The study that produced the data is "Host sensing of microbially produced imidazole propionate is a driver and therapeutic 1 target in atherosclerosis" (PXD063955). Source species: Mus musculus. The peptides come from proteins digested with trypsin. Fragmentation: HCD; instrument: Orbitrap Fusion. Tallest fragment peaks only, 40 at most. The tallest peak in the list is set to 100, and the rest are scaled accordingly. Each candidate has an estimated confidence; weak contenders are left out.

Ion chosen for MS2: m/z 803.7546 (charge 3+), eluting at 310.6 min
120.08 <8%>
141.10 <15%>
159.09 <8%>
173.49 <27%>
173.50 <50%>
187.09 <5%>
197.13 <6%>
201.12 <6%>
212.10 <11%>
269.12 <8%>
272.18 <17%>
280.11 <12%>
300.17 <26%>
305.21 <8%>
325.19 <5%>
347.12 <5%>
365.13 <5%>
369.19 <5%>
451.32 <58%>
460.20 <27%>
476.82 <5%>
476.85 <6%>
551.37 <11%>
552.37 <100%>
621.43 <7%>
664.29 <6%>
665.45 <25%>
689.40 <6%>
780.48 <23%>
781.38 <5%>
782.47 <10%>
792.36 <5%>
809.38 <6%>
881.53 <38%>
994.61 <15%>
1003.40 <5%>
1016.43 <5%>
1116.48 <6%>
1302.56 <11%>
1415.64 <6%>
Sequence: IWC[+57.0215]FGPDGTGPNILTDITK[+304.2071]
Match confidence: firm, 99%
PTMs: carbamidomethylation on C3 and a TMTpro tag on K19
Theoretical neutral mass: 2408.2371 Da
Precursor mass error: +2.0 ppm
Backbone bonds with an ion: 10 of 18
Precursor neutral mass: 2408.242 Da
Fragment assignments:
- y1, 451.32
- y2, 552.37
- y3, 665.45
- y4, 780.48
- y5, 881.53
- y6, 994.61
- b2, 300.17
- b3, 460.20
- b5, 664.29
- b12, 1302.56
- b13, 1415.64
- b9-18, 1016.43
- a2, 272.18
- internal-PN, 212.10
- internal-GPN, 269.12
- internal-PNI, 325.19
- internal-WC[+57.0215], 347.12
- internal-C[+57.0215]FG, 365.13
- imm(F), 120.08
- imm(W), 159.09
- intact tag, 305.21